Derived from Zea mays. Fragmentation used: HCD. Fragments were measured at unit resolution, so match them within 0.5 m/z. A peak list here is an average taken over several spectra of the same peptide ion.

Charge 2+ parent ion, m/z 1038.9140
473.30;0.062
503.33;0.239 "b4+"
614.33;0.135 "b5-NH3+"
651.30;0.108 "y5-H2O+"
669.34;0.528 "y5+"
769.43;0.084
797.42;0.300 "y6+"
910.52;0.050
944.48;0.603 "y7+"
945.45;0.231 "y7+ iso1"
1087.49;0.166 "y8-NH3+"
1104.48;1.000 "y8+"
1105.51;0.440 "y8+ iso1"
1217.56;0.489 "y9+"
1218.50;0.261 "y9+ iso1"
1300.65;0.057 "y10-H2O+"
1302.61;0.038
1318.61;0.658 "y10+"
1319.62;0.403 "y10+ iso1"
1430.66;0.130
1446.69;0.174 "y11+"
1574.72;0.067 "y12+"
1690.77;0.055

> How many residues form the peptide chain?
It contains 16 residues.

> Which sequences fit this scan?
WSNDQQTLC[Carbamidomethyl]FQC[Carbamidomethyl]DSC[Carbamidomethyl]K (high)